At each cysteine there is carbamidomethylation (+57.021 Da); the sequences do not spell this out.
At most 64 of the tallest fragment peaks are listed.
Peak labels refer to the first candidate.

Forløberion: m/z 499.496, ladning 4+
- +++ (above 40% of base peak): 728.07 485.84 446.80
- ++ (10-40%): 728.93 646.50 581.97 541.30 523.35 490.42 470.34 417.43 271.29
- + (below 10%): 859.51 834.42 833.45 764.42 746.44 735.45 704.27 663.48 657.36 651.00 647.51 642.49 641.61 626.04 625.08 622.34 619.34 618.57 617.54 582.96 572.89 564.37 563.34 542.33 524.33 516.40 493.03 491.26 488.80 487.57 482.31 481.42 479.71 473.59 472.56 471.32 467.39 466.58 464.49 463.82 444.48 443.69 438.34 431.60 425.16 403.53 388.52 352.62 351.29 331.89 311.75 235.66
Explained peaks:
443.69 → y7++
581.97 → y9++ +YL
646.50 → y10++ +E
728.07 → y11++ +Y
485.84 → y11+++
470.34 → b4+
541.30 → b5+ +A
271.29 → b5++
833.45 → b7+ +YE
417.43 → b7++
523.35 → b5-H2O+
471.32 → b4+ iso1
542.33 → b5+ iso1
Top candidate: KQNVAYEYLCHLEEAK
ID confidence: 0.90
Lower-ranked matches: none in contention
Mods: only the fixed ones | Chemical formula: C88H135N23O28S | Backbone bonds with an ion: 5 of 15 | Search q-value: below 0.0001 | Observed mass: 1993.955 Da

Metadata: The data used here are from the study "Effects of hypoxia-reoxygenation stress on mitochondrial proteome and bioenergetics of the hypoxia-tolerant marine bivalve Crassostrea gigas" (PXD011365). Origin (species): Magallana gigas. Proteolytic enzyme: trypsin. Expect fragment mass errors of up to 0.5 m/z.